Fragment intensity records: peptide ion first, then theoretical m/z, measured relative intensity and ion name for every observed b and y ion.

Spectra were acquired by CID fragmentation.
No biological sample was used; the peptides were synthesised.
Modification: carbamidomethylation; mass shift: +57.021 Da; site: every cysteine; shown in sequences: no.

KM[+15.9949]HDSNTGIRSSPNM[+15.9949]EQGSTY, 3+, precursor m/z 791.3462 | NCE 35
264.615 <46> [b4++]
276.138 <23> [b2]
283.129 <105> [y2]
370.161 <12> [y3]
427.182 <23> [y4]
500.729 <58> [b9++]
528.224 <58> [b4]
555.241 <70> [y5]
578.780 <139> [b10++]
622.296 <105> [b11++]
665.812 <395> [b12++]
684.284 <46> [y6]
686.794 <35> [y12++]
714.338 <23> [b13++]
729.298 <12> [b6]
743.336 <23> [y13++]
771.846 <197> [y14++]
822.370 <12> [y15++]
831.319 <23> [y7]
844.878 <302> [b15++]
887.368 <12> [b8]
909.399 <569> [b16++]
922.908 <70> [y17++]
973.428 <999> [b17++]
980.421 <23> [y18++]
1000.452 <23> [b9]
1001.939 <790> [b18++]
1042.415 <163> [y9]
1045.455 <767> [b19++]
1048.951 <46> [y19++]
1095.979 <197> [b20++]
1122.468 <23> [y20++]
1129.447 <23> [y10]
1216.479 <35> [y11]
1372.580 <23> [y12]

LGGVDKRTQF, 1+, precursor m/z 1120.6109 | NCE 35
551.294 <30> [y4]
679.389 <999> [y5]
726.426 <40> [b7]
794.416 <10> [y6]
827.473 <20> [b8]
950.505 <40> [y8]
955.532 <50> [b9]

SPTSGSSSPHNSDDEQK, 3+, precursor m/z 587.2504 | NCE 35
185.092 <70> [b2]
275.171 <70> [y2]
286.140 <70> [b3]
373.172 <80> [b4]
404.214 <60> [y3]
430.193 <40> [b5]
463.204 <80> [b10++]
486.704 <30> [y8++]
517.225 <30> [b6]
519.241 <70> [y4]
520.226 <999> [b11++]
535.231 <60> [y9++]
563.742 <190> [b12++]
578.747 <100> [y10++]
604.257 <40> [b7]
621.255 <30> [b13++]
622.263 <80> [y11++]
634.268 <10> [y5]
665.779 <230> [y12++]
678.769 <100> [b14++]
691.289 <10> [b8]
694.290 <769> [y13++]
721.300 <60> [y6]
737.806 <759> [y14++]
743.290 <130> [b15++]
788.342 <549> [b9]
807.319 <40> [b16++]
835.343 <80> [y7]
836.856 <80> [y16++]
1069.454 <20> [y9]

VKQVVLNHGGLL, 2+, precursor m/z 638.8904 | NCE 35
228.171 <90> [b2]
245.186 <20> [y2]
356.229 <130> [b3]
359.229 <20> [y4]
391.250 <20> [b7++]
411.745 <50> [y8++]
455.298 <150> [b4]
459.780 <50> [b8++]
461.279 <10> [y9++]
488.290 <80> [b9++]
496.288 <120> [y5]
516.801 <140> [b10++]
525.309 <30> [y10++]
554.366 <230> [b5]
573.343 <999> [b11++]
589.356 <170> [y11++]
610.331 <410> [y6]
667.450 <170> [b6]
723.415 <380> [y7]
781.493 <50> [b7]
822.483 <370> [y8]
918.552 <130> [b8]
921.552 <280> [y9]
975.573 <20> [b9]
1032.595 <230> [b10]
1049.610 <390> [y10]

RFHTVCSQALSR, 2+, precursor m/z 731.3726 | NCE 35
262.151 <53> [y2]
304.177 <105> [b2]
375.235 <105> [y3]
401.195 <105> [b6++]
441.236 <158> [b3]
444.711 <105> [b7++]
446.272 <158> [y4]
508.740 <526> [b8++]
542.283 <158> [b4]
544.259 <999> [b9++]
574.331 <105> [y5]
579.788 <263> [y10++]
600.801 <210> [b10++]
641.352 <421> [b5]
644.317 <263> [b11++]
653.322 <210> [y11++]
661.363 <263> [y6]
801.382 <158> [b6]
821.393 <368> [y7]
888.414 <105> [b7]
920.462 <368> [y8]
1016.473 <263> [b8]
1021.510 <526> [y9]
1087.510 <368> [b9]
1158.568 <736> [y10]
1200.594 <315> [b10]
1287.626 <421> [b11]
1305.637 <894> [y11]

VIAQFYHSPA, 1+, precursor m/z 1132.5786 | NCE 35
411.199 <20> [y4]
559.324 <10> [b5]
721.330 <20> [y6]
722.387 <30> [b6]
859.446 <240> [b7]
920.426 <40> [y8]
946.478 <999> [b8]
1043.531 <20> [b9]

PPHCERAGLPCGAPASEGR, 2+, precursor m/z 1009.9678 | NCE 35
332.172 <20> [b3]
448.215 <30> [y4]
492.202 <30> [b4]
501.227 <20> [y10++]
519.252 <20> [y5]
557.769 <10> [y11++]
558.274 <10> [b10++]
586.280 <10> [y12++]
616.305 <160> [y6]
621.245 <100> [b5]
638.290 <40> [b11++]
687.342 <60> [y7]
699.849 <260> [y14++]
702.319 <130> [b13++]
744.363 <80> [y8]
764.370 <30> [y15++]
777.346 <90> [b6]
786.364 <20> [b15++]
829.880 <20> [b16++]
844.386 <90> [y16++]
848.383 <40> [b7]
894.401 <50> [b17++]
904.394 <180> [y9]
905.405 <160> [b8]
912.915 <729> [y17++]
922.912 <40> [b18++]
961.441 <250> [y18++]
1001.447 <999> [y10]
1018.489 <50> [b9]
1114.531 <120> [y11]
1115.542 <50> [b10]
1171.552 <110> [y12]
1242.590 <280> [y13]
1275.572 <20> [b11]
1332.594 <40> [b12]
1398.691 <80> [y14]
1403.631 <40> [b13]
1571.721 <40> [b15]
1787.795 <160> [b17]
1844.817 <30> [b18]

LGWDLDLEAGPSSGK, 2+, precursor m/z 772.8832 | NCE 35
291.166 <70> [y3]
302.158 <40> [y7++]
357.192 <70> [b3]
378.198 <20> [y4]
472.219 <230> [b4]
475.251 <400> [y5]
532.273 <809> [y6]
585.303 <360> [b5]
594.791 <60> [y12++]
603.310 <799> [y7]
687.830 <330> [y13++]
700.330 <380> [b6]
716.341 <140> [y14++]
732.352 <999> [y8]
813.414 <300> [b7]
845.436 <589> [y9]
942.457 <440> [b8]
960.463 <829> [y10]
1013.494 <549> [b9]
1070.515 <260> [b10]
1073.547 <490> [y11]
1167.568 <30> [b11]
1188.574 <509> [y12]
1254.600 <110> [b12]
1341.632 <70> [b13]
1374.654 <40> [y13]
1398.654 <50> [b14]
1431.675 <40> [y14]

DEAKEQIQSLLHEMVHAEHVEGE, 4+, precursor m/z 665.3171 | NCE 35
205.082 <50> [y2]
245.077 <70> [b2]
316.114 <70> [b3]
334.124 <30> [y3]
351.159 <10> [b6++]
385.669 <20> [y7++]
407.701 <30> [b7++]
433.193 <30> [y4]
444.209 <20> [b4]
454.199 <60> [y8++]
468.538 <50> [y12+++]
471.730 <20> [b8++]
506.233 <100> [y13+++]
515.246 <40> [b9++]
543.928 <40> [y14+++]
551.603 <20> [b14+++]
569.253 <30> [y10++]
570.252 <80> [y5]
571.788 <10> [b10++]
573.251 <80> [b5]
584.626 <20> [b15+++]
615.625 <30> [y16+++]
630.312 <80> [b16+++]
633.775 <80> [y11++]
653.319 <30> [y17+++]
653.991 <120> [b17+++]
696.006 <20> [y18+++]
696.859 <40> [b12++]
699.294 <70> [y6]
701.310 <160> [b6]
702.304 <460> [y12++]
739.020 <50> [y19+++]
742.692 <929> [b19+++]
758.846 <330> [y13++]
761.381 <90> [b13++]
770.332 <190> [y7]
775.715 <400> [b20+++]
781.718 <190> [y20+++]
805.397 <430> [y21+++]
814.394 <120> [b7]
815.388 <210> [y14++]
818.729 <999> [b21+++]
826.901 <80> [b14++]
837.736 <350> [b22+++]
848.411 <20> [y22+++]
858.904 <619> [y15++]
876.435 <180> [b15++]
907.390 <60> [y8]
922.933 <180> [y16++]
942.453 <40> [b8]
944.965 <20> [b16++]
979.475 <30> [y17++]
980.483 <40> [b17++]
1006.459 <50> [y9]
1029.485 <40> [b9]
1045.005 <120> [b18++]
1108.026 <20> [y19++]
1113.534 <20> [b19++]
1137.499 <20> [y10]
1142.569 <30> [b10]
1255.653 <10> [b11]
1266.542 <20> [y11]

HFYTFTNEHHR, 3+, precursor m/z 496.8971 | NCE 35
156.593 <20> [y2++]
175.119 <110> [y1]
225.122 <80> [y3++]
285.135 <350> [b2]
289.643 <10> [y4++]
312.178 <190> [y2]
346.665 <50> [y5++]
348.661 <20> [b5++]
397.189 <100> [y6++]
399.184 <20> [b6++]
448.198 <40> [b3]
449.237 <190> [y3]
470.723 <100> [y7++]
521.247 <210> [y8++]
549.246 <60> [b4]
578.279 <90> [y4]
589.257 <140> [b9++]
602.778 <999> [y9++]
657.786 <250> [b10++]
676.313 <929> [y10++]
692.322 <120> [y5]
696.314 <100> [b5]
793.370 <60> [y6]
797.362 <40> [b6]
911.405 <30> [b7]
940.438 <20> [y7]
1040.447 <70> [b8]
1041.486 <50> [y8]
1177.506 <30> [b9]

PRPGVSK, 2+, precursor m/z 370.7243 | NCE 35
147.113 <230> [y1]
234.145 <300> [y2]
244.147 <20> [y5++]
254.161 <999> [b2]
297.672 <110> [b6++]
322.198 <100> [y6++]
333.213 <50> [y3]
351.214 <70> [b3]
390.235 <40> [y4]
408.235 <90> [b4]
487.287 <859> [y5]
507.304 <879> [b5]
594.336 <509> [b6]
643.389 <40> [y6]

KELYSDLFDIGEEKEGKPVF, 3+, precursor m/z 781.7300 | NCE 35
258.145 <20> [b2]
362.207 <180> [y3]
371.229 <40> [b3]
402.734 <40> [y7++]
467.256 <40> [y8++]
490.302 <30> [y4]
531.777 <10> [y9++]
534.292 <130> [b4]
547.324 <110> [y5]
556.269 <40> [b9++]
560.288 <100> [y10++]
612.811 <10> [b10++]
616.830 <310> [y11++]
621.324 <30> [b5]
641.322 <20> [b11++]
674.343 <70> [y12++]
676.366 <80> [y6]
705.843 <20> [b12++]
736.351 <120> [b6]
747.877 <40> [y13++]
770.364 <50> [b13++]
804.461 <280> [y7]
834.412 <20> [b14++]
849.435 <140> [b7]
861.933 <100> [y15++]
898.933 <110> [b15++]
905.449 <290> [y16++]
927.444 <90> [b16++]
933.504 <90> [y8]
986.981 <460> [y17++]
991.491 <739> [b17++]
996.504 <100> [b8]
1040.018 <20> [b18++]
1043.523 <699> [y18++]
1062.547 <40> [y9]
1089.552 <40> [b19++]
1108.044 <999> [y19++]
1111.531 <519> [b9]
1119.568 <220> [y10]
1224.615 <110> [b10]
1232.652 <70> [y11]
1281.636 <30> [b11]
1347.679 <40> [y12]
1410.679 <50> [b12]
1494.747 <20> [y13]
1539.721 <40> [b13]
1853.880 <20> [b16]

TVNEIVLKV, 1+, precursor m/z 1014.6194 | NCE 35
315.166 <38> [b3]
359.265 <96> [y3]
444.209 <403> [b4]
458.334 <346> [y4]
557.293 <596> [b5]
571.418 <192> [y5]
656.361 <999> [b6]
700.460 <77> [y6]
769.445 <711> [b7]
814.503 <211> [y7]
897.540 <634> [b8]